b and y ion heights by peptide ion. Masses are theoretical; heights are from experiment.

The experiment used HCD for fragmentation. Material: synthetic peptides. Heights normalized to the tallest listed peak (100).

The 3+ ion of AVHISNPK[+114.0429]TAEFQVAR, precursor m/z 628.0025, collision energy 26
BEGIN PEAKS
171.113 <2> [b2+]
175.119 <9> [y1+]
246.156 <3> [y2+]
308.172 <25> [b3+]
345.224 <5> [y3+]
421.256 <11> [b4+]
461.243 <12> [y8++]
473.283 <10> [y4+]
481.264 <19> [b8++]
508.288 <7> [b5+]
531.788 <13> [b9++]
567.307 <8> [b10++]
620.352 <31> [y5+]
622.331 <93> [b6+]
630.838 <69> [y10++]
631.828 <8> [b11++]
687.860 <4> [y11++]
705.362 <11> [b12++]
719.383 <5> [b7+]
731.376 <16> [y12++]
749.394 <30> [y6+]
769.392 <4> [b13++]
787.918 <13> [y13++]
820.431 <54> [y7+]
856.447 <16> [y14++]
921.479 <100> [y8+]
END PEAKS

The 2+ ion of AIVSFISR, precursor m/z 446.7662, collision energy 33
BEGIN PEAKS
175.119 <13> [y1+]
185.128 <35> [b2+]
262.151 <6> [y2+]
284.197 <3> [b3+]
375.235 <9> [y3+]
522.303 <21> [y4+]
609.336 <81> [y5+]
708.404 <100> [y6+]
821.488 <1> [y7+]
END PEAKS

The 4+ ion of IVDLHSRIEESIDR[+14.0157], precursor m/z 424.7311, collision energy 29
BEGIN PEAKS
189.135 <29> [y1+]
213.160 <6> [b2+]
304.162 <17> [y2+]
328.187 <5> [b3+]
417.246 <8> [y3+]
419.218 <83> [y10+++]
456.913 <53> [y11+++]
495.255 <60> [y12+++]
504.278 <16> [y4+]
516.278 <12> [y8++]
528.278 <91> [y13+++]
559.794 <100> [y9++]
628.323 <95> [y10++]
633.320 <11> [y5+]
640.336 <2> [b11++]
684.865 <43> [y11++]
742.379 <63> [y12++]
762.363 <5> [y6+]
END PEAKS

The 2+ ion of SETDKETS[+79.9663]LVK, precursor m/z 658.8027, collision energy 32
BEGIN PEAKS
147.113 <100> [y1+]
217.082 <96> [b2+]
246.181 <30> [y2+]
318.130 <12> [b3+]
359.265 <8> [y3+]
433.157 <13> [b4+]
550.765 <11> [y9++]
561.251 <12> [b5+]
690.294 <25> [b6+]
756.354 <7> [y6+]
884.449 <11> [y7+]
1100.523 <6> [y9+]
END PEAKS

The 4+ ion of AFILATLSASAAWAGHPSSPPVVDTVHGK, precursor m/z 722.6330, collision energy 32
BEGIN PEAKS
147.113 <5> [y1+]
204.134 <9> [y2+]
219.113 <100> [b2+]
332.197 <76> [b3+]
341.193 <45> [y3+]
378.206 <4> [y7++]
408.219 <4> [y12+++]
440.262 <7> [y4+]
445.281 <22> [b4+]
476.267 <5> [y9++]
516.318 <11> [b5+]
524.793 <28> [y10++]
541.309 <20> [y5+]
568.309 <3> [y11++]
617.366 <6> [b6+]
638.327 <3> [y19+++]
656.336 <27> [y6+]
660.351 <13> [y13++]
728.881 <7> [y14++]
755.405 <26> [y7+]
757.392 <16> [y15++]
792.910 <23> [y16++]
854.473 <11> [y8+]
876.957 <4> [b18++]
885.950 <41> [y17++]
921.468 <40> [y18++]
951.526 <22> [y9+]
956.987 <26> [y19++]
1000.503 <48> [y20++]
1036.021 <25> [y21++]
1048.579 <27> [y10+]
1079.537 <67> [y22++]
1116.594 <7> [b23++]
1135.611 <4> [y11+]
1136.079 <9> [y23++]
1186.603 <5> [y24++]
1222.643 <10> [y12+]
1319.695 <67> [y13+]
1513.776 <4> [y15+]
1770.892 <3> [y17+]
END PEAKS

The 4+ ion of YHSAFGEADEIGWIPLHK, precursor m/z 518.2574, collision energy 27
BEGIN PEAKS
147.113 <11> [y1+]
247.658 <13> [y4++]
284.172 <15> [y2+]
301.130 <15> [b2+]
332.148 <2> [b6++]
388.162 <2> [b3+]
396.669 <12> [b7++]
425.750 <17> [y7++]
426.900 <10> [y11+++]
459.199 <23> [b4+]
482.292 <23> [y8++]
494.309 <100> [y4+]
546.814 <17> [y9++]
604.327 <38> [y10++]
606.267 <25> [b5+]
607.393 <23> [y5+]
639.846 <43> [y11++]
663.289 <43> [b6+]
704.367 <8> [y12++]
732.878 <13> [y13++]
792.331 <41> [b7+]
793.472 <14> [y6+]
850.493 <65> [y7+]
863.368 <3> [b8+]
963.577 <10> [y8+]
978.395 <3> [b9+]
1107.438 <3> [b10+]
1277.543 <3> [b12+]
END PEAKS

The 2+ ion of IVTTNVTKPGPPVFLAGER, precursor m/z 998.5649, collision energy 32
BEGIN PEAKS
175.119 <3> [y1+]
213.160 <4> [b2+]
314.207 <2> [b3+]
361.183 <1> [y3+]
432.220 <2> [y4+]
493.277 <2> [y9++]
529.298 <5> [b5+]
545.304 <1> [y5+]
570.314 <3> [y11++]
628.366 <7> [b6+]
634.362 <4> [y12++]
684.885 <2> [y13++]
692.373 <1> [y6+]
729.414 <2> [b7+]
791.441 <2> [y7+]
841.965 <3> [y16++]
888.494 <2> [y8+]
892.489 <6> [y17++]
942.023 <1> [y18++]
985.547 <6> [y9+]
1042.568 <7> [y10+]
1139.621 <100> [y11+]
1267.716 <10> [y12+]
1368.763 <19> [y13+]
1467.832 <3> [y14+]
1581.875 <3> [y15+]
1682.922 <1> [y16+]
1783.970 <2> [y17+]
END PEAKS

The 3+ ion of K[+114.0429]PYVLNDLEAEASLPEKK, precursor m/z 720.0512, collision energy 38
BEGIN PEAKS
147.113 <8> [y1+]
275.208 <32> [y2+]
340.198 <9> [b2+]
358.211 <1> [b5++]
386.732 <1> [y7++]
404.250 <4> [y3+]
415.232 <2> [b6++]
472.745 <9> [b7++]
486.772 <2> [y9++]
501.303 <100> [y4+]
503.261 <19> [b3+]
529.287 <2> [b8++]
593.809 <1> [b9++]
602.330 <36> [b4+]
614.387 <11> [y5+]
629.327 <1> [b10++]
701.419 <18> [y6+]
715.414 <24> [b5+]
772.456 <26> [y7+]
829.457 <9> [b6+]
901.499 <13> [y8+]
944.484 <47> [b7+]
972.536 <18> [y9+]
1057.568 <8> [b8+]
1101.579 <9> [y10+]
1186.610 <3> [b9+]
1214.663 <1> [y11+]
1257.647 <2> [b10+]
END PEAKS